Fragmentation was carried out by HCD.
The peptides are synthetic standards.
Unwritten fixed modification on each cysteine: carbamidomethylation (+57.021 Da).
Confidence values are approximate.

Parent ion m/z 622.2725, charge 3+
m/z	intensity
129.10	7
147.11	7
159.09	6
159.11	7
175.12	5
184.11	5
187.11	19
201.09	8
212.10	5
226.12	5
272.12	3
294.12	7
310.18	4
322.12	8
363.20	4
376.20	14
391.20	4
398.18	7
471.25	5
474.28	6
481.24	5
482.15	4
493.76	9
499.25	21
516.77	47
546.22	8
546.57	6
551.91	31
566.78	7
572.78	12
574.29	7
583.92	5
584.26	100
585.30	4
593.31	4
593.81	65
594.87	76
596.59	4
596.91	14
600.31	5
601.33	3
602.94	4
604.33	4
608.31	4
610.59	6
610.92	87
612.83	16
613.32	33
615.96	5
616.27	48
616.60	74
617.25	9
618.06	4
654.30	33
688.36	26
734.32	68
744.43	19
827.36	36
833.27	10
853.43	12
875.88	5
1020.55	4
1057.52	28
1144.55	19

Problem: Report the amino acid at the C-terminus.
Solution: Arginine (R).

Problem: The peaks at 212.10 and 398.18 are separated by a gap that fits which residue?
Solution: Between the peaks lies a gap of 186.08, matching tryptophan (W), for which the residue mass is 186.08.

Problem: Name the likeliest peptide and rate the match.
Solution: NPWCCDCRLEWLR
Reliability: 99%

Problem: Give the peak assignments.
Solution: 584.26 = y12+++, 616.60 = parent-NH3+++, 734.32 = y10++, 616.27 = parent-H2O+++, 516.77 = y7++, 827.36 = y11++, 654.30 = y9++, 551.91 = y11+++, 833.27 = b6, 574.29 = y8++, 398.18 = b3, 159.09 = immonium W, 474.28 = y3, 184.11 = a2, 175.12 = y1, 875.88 = y12++, 212.10 = b2